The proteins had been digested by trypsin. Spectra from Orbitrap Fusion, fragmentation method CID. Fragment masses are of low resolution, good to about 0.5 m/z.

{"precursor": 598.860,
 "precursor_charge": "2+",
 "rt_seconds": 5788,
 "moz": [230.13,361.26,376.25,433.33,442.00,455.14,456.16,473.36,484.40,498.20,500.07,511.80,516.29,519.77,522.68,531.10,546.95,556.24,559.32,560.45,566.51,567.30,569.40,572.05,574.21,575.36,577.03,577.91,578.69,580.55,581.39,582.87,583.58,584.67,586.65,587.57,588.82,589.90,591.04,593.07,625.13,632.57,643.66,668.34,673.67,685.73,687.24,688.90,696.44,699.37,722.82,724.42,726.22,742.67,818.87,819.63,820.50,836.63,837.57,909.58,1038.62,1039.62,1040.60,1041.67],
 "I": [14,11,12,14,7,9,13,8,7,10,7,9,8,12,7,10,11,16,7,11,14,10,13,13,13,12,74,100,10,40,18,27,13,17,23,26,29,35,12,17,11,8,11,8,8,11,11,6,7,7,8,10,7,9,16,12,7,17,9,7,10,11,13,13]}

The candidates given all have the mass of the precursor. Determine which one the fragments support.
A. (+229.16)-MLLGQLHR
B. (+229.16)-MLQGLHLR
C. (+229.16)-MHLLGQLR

C
b and y ions with a match: 4 for A, 5 for B and 10 for C.

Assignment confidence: very strong
What each peak is: [(589.90, "precursor-H2O^2"), (836.63, "y7"), (361.26, "b1"), (498.20, "b2"), (724.42, "b4"), (837.57, "y7 isotope"), (473.36, "y4"), (696.44, "a4"), (909.58, "b6"), (699.37, "y6")]